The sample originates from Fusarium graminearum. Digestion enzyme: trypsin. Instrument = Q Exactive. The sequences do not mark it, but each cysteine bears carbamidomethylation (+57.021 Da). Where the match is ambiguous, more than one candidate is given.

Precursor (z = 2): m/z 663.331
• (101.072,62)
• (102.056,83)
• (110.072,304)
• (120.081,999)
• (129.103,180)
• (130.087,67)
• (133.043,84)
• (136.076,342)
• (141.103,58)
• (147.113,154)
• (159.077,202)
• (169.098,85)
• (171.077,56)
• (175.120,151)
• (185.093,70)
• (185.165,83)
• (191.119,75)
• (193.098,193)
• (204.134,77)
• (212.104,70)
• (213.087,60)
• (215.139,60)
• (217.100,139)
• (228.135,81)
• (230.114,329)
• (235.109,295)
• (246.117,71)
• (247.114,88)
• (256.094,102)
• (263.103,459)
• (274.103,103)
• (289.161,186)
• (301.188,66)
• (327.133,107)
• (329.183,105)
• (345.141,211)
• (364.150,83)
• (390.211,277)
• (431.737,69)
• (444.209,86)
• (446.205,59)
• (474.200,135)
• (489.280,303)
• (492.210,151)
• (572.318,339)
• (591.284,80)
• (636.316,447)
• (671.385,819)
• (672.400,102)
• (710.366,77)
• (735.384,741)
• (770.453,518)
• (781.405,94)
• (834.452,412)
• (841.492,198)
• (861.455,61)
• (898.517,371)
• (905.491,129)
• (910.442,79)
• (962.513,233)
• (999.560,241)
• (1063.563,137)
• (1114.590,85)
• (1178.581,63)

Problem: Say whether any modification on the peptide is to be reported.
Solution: Yes. Modification(s): oxidation on M8.

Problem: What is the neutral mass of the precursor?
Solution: Applying (m/z − 1.00728) × 2 yields 1324.647 Da.

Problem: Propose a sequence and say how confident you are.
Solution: FDTGAVVM(ox)VTGGR
Chance of being right: 0.99

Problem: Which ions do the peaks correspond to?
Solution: imm. F = 120.081 | y7-CH4SO = 671.385 | y7 = 735.384 | y8-CH4SO = 770.453 | b2 = 263.103 | y6 = 636.316 | y8 = 834.452 | y10-CH4SO = 898.517 | y6-CH4SO = 572.318 | internal TGA = 230.114 | y5 = 489.280 | a2 = 235.109 | y4 = 390.211 | y11-CH4SO = 999.560 | y10 = 962.513 | internal DTGA = 345.141 | internal TG = 159.077 | y9-CH4SO = 841.492 | y3 = 289.161 | y1 = 175.120 | b5 = 492.210 | y11 = 1063.563 | b5-H2O = 474.200 | y9 = 905.491 | internal TGAV = 329.183 | internal DTG = 274.103 | internal DTG-H2O = 256.094 | internal VM(ox) = 247.114 | y12-CH4SO = 1114.590 | b3 = 364.150 | internal GAV = 228.135 | b6 = 591.284 | internal TGA-H2O = 212.104 | y12 = 1178.581

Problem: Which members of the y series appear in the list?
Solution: y1, y3, y4, y5, y6, y7, y8, y9, y10, y11 and y12.

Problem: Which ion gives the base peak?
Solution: m/z: 120.081 | Ion: imm. F | Description: the immonium ion of phenylalanine

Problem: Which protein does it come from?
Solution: 40S ribosomal protein S4 (FUG_LOCUS55317, A0A4E9D9E9, Gibberella zeae), residues 815 to 827.

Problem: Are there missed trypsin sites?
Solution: No missed sites.